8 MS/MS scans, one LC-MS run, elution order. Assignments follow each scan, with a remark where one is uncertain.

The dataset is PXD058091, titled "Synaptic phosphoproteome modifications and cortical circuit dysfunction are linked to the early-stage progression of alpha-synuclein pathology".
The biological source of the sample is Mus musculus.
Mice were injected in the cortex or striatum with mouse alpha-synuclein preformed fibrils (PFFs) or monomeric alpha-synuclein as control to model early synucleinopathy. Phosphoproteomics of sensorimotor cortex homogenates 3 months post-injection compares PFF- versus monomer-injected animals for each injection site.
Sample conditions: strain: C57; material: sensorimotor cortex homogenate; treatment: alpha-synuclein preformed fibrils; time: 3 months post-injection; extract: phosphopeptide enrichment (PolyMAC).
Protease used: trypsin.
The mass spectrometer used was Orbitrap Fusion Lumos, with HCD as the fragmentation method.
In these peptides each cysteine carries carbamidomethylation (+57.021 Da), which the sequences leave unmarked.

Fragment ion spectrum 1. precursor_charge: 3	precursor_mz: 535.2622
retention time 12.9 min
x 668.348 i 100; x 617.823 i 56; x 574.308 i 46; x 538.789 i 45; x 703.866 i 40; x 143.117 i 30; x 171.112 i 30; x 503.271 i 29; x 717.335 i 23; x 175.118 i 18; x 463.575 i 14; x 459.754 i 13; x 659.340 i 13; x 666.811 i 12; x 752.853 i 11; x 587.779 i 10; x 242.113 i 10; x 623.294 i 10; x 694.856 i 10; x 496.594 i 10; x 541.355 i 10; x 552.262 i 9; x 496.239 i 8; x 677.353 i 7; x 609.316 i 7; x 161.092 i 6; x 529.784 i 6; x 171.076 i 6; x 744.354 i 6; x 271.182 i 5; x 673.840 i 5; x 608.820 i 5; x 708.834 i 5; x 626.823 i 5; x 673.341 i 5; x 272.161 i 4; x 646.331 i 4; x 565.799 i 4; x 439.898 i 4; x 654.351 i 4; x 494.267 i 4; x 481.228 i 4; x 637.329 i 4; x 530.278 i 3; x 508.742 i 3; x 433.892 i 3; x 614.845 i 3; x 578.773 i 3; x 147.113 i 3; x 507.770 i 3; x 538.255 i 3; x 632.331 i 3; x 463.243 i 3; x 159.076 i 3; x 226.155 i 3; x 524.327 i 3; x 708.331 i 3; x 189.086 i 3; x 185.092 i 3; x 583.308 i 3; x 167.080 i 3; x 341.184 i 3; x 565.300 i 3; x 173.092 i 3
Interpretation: VATSAASGGHGS(ph)PLRR
ID confidence: secure, 99%
Other contenders: none in contention
Modifications: phosphorylation on S12 | Monoisotopic mass: 1602.7628 Da | Cleavages seen: 9 of 15
Assignments:
175.12,y(1)
541.36,y(4)
271.18,y(4) 2+
508.74,y(9) 2+
552.26,y(10) 2+
587.78,y(11) 2+
623.29,y(12) 2+
666.81,y(13) 2+
717.34,y(14) 2+
752.85,y(15) 2+
171.11,b(2)
272.16,b(3)
524.33,y(4)-NH3
459.75,y(9)-H3PO4 2+
503.27,y(10)-H3PO4 2+
538.79,y(11)-H3PO4 2+
578.77,y(11)-H2O 2+
574.31,y(12)-H3PO4 2+
617.82,y(13)-H3PO4 2+
668.35,y(14)-H3PO4 2+
708.33,y(14)-H2O 2+
703.87,y(15)-H3PO4 2+
341.18,b(4)-H2O
143.12,a(2)
159.08,int SA
161.09,int TS-CO
171.08,int TS-H2O
173.09,int AT
189.09,int TS
708.83,y(14)-H2O 2+ isotope

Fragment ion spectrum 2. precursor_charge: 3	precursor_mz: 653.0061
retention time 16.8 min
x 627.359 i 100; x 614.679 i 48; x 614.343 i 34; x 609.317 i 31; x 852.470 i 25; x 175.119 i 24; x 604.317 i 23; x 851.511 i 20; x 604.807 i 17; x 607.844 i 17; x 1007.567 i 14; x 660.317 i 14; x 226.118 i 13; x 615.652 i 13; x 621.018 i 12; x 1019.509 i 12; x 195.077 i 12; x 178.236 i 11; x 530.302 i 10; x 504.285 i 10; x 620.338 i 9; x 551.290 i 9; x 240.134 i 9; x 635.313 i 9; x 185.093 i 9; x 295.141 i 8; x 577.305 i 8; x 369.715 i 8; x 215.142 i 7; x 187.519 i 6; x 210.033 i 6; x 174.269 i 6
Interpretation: LPGRTPTKSS(ph)PQPAAAAAR
ID confidence: favoured, 70%
Other contenders: LPGRTPTKS(ph)SPQPAAAAAR, outside chance, 15%; none of these, outside chance, 15%
The site of the modification is ambiguous.
Assignments, taking the likeliest candidate:
175.12,y(1)
530.30,y(6)
627.36,y(7)
852.47,y(9)
851.51,b(8)
1007.57,b(10)-H3PO4
504.29,b(10)-H3PO4 2+
240.13,int PAA

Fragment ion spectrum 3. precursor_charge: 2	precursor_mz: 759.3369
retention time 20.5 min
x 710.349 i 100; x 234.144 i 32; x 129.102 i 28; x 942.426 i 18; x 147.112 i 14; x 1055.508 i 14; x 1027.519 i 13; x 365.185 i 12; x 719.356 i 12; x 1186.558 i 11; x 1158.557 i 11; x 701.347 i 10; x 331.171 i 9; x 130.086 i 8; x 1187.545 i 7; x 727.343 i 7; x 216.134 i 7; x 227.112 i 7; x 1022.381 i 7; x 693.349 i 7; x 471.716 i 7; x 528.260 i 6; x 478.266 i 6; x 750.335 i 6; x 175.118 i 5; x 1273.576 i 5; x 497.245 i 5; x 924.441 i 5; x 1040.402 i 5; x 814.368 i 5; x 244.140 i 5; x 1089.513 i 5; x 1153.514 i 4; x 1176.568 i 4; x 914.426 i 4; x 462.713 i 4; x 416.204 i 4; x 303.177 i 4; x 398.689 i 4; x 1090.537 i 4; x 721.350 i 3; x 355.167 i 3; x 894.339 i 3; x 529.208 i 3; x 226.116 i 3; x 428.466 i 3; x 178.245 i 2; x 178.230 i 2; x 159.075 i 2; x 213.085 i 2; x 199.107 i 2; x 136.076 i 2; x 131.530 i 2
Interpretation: SRSPS(ph)TESQLMSK
ID confidence: favoured, 80%
Other contenders: SRSPST(ph)ESQLMSK, outside chance, 15%
The site of the modification is ambiguous.
Assignments, taking the likeliest candidate:
147.11,y(1)
234.14,y(2)
365.19,y(3)
478.27,y(4)
693.35,y(6)
244.14,b(2)
331.17,b(3)
1040.40,b(9)
129.10,y(1)-H2O
130.09,y(1)-NH3
216.13,y(2)-H2O
1089.51,y(10)-H3PO4
227.11,b(2)-NH3
497.25,b(5)-H3PO4
727.34,b(7)-H3PO4
814.37,b(8)-H3PO4
894.34,b(8)-H2O
942.43,b(9)-H3PO4
1022.38,b(9)-H2O
471.72,b(9)-H3PO4 2+
1055.51,b(10)-H3PO4
528.26,b(10)-H3PO4 2+
1186.56,b(11)-H3PO4
1273.58,b(12)-H3PO4
303.18,a(3)
710.35,p-H3PO4 2+
750.34,p-H2O 2+

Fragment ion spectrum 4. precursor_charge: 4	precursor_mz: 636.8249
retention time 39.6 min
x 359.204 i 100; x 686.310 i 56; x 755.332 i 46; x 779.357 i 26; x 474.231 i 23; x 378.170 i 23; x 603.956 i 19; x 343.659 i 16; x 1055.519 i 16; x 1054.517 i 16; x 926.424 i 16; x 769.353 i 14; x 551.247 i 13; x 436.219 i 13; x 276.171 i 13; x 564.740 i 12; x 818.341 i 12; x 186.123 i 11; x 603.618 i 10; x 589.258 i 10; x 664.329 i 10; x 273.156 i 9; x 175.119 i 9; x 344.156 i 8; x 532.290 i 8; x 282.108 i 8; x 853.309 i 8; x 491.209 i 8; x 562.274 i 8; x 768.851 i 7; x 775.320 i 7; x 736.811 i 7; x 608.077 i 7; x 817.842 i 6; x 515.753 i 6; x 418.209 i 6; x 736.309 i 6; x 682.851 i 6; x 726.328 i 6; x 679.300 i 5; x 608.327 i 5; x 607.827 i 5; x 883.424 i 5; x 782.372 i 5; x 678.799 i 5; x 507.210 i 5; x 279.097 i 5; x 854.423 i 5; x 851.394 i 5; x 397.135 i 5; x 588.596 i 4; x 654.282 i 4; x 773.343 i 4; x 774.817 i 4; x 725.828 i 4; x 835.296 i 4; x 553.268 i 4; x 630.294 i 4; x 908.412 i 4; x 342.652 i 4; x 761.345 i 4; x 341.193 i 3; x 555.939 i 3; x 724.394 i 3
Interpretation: M(ox)ERPGPGIKPGEVVATS(ph)PLPCKK
ID confidence: uncertain, 50%
Other contenders: M(ox)ERPGPGIKPGEVVAT(ph)SPLPCKK, outside chance, 10%; none of these, uncertain, 40%
The site of the modification is ambiguous.
Assignments, taking the likeliest candidate:
532.29,y(4)
854.42,b(8)
682.85,b(13) 2+
1055.52,b(20) 2+
418.21,y(3)-NH3

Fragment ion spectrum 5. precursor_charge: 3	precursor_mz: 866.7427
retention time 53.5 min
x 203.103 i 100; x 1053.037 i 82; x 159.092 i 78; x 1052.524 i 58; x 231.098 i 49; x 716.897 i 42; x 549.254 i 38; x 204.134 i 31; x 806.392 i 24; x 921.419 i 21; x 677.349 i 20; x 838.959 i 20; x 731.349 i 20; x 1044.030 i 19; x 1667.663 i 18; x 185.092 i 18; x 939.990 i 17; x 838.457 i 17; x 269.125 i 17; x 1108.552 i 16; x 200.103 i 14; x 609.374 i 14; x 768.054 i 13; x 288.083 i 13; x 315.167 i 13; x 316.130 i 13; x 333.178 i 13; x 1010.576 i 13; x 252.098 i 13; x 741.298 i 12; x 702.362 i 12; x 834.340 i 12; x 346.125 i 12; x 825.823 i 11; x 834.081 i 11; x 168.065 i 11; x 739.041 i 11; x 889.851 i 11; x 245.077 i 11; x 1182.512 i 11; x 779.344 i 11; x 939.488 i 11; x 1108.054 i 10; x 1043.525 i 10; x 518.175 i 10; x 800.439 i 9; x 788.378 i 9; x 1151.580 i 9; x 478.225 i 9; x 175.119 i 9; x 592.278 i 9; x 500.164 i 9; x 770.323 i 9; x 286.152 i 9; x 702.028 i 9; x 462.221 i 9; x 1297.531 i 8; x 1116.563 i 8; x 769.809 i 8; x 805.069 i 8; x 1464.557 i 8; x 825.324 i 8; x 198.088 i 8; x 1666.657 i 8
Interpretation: AQS(ph)QPESDKDHERPLPALSWAR
ID confidence: probable, 90%
Other contenders: none in contention
Modifications: phosphorylation on S3 | Monoisotopic mass: 2597.2024 Da | Cleavages seen: 9 of 21
Assignments:
175.12,y(1)
800.44,y(7)
1010.58,y(9)
716.90,y(12) 2+
838.46,y(14) 2+
939.49,y(16) 2+
1052.52,y(18) 2+
1116.56,y(19) 2+
200.10,b(2)
1043.53,y(18)-H2O 2+
1044.03,y(18)-NH3 2+
1108.05,y(19)-NH3 2+
269.13,b(3)-H3PO4
825.32,b(8)-H3PO4
1667.66,b(14)-H2O
834.34,b(14)-H2O 2+
834.08,p-H3PO4 3+
159.09,imm. W
838.96,y(14) 2+ isotope
939.99,y(16) 2+ isotope
1108.55,y(19)-NH3 2+ isotope

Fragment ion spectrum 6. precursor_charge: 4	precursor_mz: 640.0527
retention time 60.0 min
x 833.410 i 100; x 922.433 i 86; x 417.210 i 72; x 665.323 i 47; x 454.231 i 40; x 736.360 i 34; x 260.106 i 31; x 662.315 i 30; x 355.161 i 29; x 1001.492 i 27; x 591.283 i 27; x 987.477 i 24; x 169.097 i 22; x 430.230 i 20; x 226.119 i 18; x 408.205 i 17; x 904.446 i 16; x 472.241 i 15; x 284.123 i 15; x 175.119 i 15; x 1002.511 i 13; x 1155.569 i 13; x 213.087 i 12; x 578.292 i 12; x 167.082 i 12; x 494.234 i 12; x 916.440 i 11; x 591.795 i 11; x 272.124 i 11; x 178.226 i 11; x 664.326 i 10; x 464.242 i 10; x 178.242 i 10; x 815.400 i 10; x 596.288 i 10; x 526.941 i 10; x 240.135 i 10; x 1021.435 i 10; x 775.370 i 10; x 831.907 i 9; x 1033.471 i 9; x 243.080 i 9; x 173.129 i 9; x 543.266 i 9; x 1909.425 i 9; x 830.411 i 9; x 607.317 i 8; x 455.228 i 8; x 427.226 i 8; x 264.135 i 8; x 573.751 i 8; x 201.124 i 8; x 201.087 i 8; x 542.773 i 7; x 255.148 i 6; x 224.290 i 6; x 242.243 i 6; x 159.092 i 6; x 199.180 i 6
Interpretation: AAETVPDLPS(ph)PPTEAPAPASNTSTR
ID confidence: probable, 85%
Other contenders: AAETVPDLPSPPT(ph)EAPAPASNTSTR, outside chance, 5%
The site of the modification is ambiguous.
Modifications: phosphorylation on S10 | Monoisotopic mass: 2556.1745 Da | Cleavages seen: 10 of 24
Assignments, taking the likeliest candidate:
175.12,y(1)
464.24,y(4)
578.29,y(5)
665.32,y(6)
736.36,y(7)
833.41,y(8)
417.21,y(8) 2+
904.45,y(9)
1001.49,y(10)
272.12,b(3)
472.24,b(5)
815.40,y(8)-H2O
408.21,y(8)-H2O 2+
831.91,y(17)-H3PO4 2+
355.16,b(4)-H2O
454.23,b(5)-H2O
169.10,int AP
173.13,int TV-CO
201.09,int AE
201.12,int TV
213.09,int PD
240.14,int APA

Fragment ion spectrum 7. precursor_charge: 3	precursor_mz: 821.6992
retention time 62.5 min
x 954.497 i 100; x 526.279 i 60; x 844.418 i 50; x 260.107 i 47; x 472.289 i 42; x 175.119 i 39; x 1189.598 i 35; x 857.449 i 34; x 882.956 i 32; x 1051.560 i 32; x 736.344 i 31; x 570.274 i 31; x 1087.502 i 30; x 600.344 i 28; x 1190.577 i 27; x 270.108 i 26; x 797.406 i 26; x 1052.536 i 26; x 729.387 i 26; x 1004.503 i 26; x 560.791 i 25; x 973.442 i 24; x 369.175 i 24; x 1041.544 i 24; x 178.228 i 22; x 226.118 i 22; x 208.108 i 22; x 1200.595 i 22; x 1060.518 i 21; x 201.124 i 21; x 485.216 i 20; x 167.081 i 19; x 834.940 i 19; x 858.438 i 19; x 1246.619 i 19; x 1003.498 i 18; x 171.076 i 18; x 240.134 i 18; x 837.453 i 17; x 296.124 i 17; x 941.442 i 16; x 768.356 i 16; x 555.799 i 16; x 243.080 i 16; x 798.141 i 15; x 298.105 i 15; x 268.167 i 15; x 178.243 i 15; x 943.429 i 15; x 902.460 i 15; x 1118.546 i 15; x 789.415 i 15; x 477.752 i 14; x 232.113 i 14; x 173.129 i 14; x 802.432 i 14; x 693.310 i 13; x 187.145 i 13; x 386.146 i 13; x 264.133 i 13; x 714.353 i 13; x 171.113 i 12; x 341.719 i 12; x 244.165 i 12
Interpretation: VCVGS(ph)PPGPGLGSS(ph)PPGAEGAPSLR
ID confidence: probable, 90%
Other contenders: VCVGS(ph)PPGPGLGS(ph)SPPGAEGAPSLR, outside chance, 10%
The site of the modification is ambiguous.
Modifications: phosphorylation on S5 and phosphorylation on S14 | Monoisotopic mass: 2462.0702 Da | Cleavages seen: 8 of 24
Assignments, taking the likeliest candidate:
175.12,y(1)
472.29,y(4)
600.34,y(6)
729.39,y(7)
857.45,y(9)
954.50,y(10)
477.75,y(10) 2+
1051.56,y(11)
526.28,y(11) 2+
260.11,b(2)
560.79,y(12)-H3PO4 2+
485.22,b(5)-H3PO4
736.34,b(8)-H3PO4
1003.50,b(11)-H3PO4
1060.52,b(12)-H3PO4
232.11,a(2)
226.12,int PGA
268.17,int PGL

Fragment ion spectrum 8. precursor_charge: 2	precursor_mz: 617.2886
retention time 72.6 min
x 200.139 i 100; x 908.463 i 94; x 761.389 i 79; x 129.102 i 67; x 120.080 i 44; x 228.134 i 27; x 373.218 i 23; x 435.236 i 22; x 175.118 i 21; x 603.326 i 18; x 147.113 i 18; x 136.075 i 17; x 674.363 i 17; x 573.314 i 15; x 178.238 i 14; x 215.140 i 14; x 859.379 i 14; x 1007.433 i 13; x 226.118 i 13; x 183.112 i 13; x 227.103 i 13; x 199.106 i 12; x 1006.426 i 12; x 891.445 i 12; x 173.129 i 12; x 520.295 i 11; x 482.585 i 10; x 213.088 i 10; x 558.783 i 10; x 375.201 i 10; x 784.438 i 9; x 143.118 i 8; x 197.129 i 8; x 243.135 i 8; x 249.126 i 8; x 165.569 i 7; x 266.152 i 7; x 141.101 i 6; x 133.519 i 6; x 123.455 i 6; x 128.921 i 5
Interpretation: NLFSAT(ph)FPTR
ID confidence: secure, 98%
Other contenders: none in contention
Modifications: phosphorylation on T6 | Monoisotopic mass: 1232.5591 Da | Cleavages seen: 4 of 9
Assignments:
175.12,y(1)
373.22,y(3)
228.13,b(2)
375.20,b(3)
603.33,y(5)-H3PO4
674.36,y(6)-H3PO4
761.39,y(7)-H3PO4
908.46,y(8)-H3PO4
200.14,a(2)
199.11,int PT
120.08,imm. F